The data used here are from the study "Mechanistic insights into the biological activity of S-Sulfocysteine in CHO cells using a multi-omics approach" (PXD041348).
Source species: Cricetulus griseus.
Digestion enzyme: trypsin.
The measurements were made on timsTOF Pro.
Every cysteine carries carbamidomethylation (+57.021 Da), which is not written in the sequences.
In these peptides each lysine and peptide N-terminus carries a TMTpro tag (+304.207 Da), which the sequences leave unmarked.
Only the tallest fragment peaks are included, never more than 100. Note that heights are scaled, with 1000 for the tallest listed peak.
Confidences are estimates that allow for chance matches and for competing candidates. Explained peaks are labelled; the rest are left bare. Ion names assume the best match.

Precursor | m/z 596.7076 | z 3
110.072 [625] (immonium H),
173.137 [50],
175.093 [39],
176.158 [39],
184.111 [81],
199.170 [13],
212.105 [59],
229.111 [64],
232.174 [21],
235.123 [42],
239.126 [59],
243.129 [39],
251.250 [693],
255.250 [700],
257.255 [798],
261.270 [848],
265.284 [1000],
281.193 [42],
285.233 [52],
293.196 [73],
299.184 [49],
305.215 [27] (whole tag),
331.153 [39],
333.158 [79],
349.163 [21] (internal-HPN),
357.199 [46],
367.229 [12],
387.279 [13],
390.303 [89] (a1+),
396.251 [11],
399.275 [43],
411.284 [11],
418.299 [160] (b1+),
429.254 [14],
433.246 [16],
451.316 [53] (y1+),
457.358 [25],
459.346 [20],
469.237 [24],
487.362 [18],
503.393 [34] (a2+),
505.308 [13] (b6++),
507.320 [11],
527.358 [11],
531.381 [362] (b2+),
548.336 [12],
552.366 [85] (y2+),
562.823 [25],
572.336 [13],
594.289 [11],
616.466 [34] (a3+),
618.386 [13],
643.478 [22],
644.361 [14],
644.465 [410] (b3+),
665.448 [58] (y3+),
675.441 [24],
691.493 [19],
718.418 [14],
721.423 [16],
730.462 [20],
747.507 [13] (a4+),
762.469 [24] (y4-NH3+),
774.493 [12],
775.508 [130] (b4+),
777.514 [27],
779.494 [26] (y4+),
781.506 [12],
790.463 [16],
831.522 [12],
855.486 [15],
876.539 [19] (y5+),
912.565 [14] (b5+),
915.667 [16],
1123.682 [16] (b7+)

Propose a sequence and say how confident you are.
LLLMHPNLTK - high